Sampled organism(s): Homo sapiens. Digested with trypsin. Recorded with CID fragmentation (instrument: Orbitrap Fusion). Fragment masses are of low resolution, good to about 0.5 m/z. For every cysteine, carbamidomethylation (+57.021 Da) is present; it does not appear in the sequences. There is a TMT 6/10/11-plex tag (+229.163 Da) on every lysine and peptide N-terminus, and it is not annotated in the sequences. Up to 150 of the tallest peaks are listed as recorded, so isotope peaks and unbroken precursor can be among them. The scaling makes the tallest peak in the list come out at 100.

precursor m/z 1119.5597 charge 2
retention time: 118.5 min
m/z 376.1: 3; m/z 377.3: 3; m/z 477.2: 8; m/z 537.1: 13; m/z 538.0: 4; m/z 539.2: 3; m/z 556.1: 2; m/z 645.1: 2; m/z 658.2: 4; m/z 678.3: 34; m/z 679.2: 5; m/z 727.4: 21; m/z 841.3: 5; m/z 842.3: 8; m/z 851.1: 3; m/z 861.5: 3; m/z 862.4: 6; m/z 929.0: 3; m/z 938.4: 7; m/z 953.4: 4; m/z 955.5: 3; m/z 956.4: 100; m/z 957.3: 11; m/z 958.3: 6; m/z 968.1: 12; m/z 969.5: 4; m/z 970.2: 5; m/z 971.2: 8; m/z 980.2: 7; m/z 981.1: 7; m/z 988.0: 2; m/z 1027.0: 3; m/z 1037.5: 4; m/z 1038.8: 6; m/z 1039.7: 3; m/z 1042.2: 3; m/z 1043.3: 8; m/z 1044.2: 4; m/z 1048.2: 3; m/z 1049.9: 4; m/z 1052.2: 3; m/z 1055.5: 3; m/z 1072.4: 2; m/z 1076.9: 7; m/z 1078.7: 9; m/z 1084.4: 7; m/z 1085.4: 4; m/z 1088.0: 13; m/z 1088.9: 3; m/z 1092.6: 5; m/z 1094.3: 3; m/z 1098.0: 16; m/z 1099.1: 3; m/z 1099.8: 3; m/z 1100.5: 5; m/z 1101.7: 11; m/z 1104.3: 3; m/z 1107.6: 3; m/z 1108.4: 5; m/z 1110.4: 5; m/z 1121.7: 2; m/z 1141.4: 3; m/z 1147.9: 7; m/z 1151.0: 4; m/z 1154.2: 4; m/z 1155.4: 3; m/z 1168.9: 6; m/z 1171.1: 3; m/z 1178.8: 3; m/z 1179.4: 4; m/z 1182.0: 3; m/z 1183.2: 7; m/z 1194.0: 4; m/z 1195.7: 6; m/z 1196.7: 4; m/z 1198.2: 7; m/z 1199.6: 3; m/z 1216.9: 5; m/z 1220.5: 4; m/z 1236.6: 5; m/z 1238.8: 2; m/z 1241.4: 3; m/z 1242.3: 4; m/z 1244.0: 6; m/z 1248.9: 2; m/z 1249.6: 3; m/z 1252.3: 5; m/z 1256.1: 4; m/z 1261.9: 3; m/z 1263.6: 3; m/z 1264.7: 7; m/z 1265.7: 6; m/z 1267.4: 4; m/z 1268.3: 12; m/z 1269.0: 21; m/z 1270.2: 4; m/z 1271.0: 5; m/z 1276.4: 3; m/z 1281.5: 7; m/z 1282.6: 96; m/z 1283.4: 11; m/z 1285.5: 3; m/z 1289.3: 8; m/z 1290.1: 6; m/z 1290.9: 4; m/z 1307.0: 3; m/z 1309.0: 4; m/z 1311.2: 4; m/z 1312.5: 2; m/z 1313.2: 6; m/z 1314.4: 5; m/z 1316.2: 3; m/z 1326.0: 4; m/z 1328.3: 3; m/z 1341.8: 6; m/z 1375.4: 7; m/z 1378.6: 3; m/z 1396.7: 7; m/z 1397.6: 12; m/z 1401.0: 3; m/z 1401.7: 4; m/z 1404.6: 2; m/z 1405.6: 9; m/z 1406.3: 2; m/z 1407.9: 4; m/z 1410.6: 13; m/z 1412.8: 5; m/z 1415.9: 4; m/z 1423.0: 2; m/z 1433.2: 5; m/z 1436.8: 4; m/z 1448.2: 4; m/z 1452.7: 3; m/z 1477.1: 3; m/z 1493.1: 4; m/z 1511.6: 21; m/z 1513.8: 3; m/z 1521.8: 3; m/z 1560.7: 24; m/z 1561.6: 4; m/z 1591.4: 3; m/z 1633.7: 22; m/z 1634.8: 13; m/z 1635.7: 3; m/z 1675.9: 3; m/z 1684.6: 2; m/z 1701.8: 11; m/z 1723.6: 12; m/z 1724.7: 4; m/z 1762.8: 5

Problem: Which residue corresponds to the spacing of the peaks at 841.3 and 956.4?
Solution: The step is 115.1; aspartate (D) has residue mass 115.0 and matches it.

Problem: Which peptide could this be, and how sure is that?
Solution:
1) FVSDYDPTIEDSYTK - confident

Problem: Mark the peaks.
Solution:
y1	376.1
y2	477.2
y4	727.4
y5	842.3
y7	1084.4
y9	1282.6
y10	1397.6
y11	1560.7
y13	1762.8
b4	678.3
b5	841.3
b6	956.4
b11	1511.6
y6-H2O	953.4
y9-H2O	1264.7
b6-H2O	938.4
b9-H2O	1249.6
b10-H2O	1378.6
b4 isotope	679.2
b6 isotope	957.3
y7 isotope	1085.4
y9-H2O isotope	1265.7
y11 isotope	1561.6

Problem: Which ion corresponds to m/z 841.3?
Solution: The ion b5 gives the peak at m/z 841.3; it corresponds to the first 5 residues (FVSDY), charge 1+.

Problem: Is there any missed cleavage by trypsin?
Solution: Zero missed sites.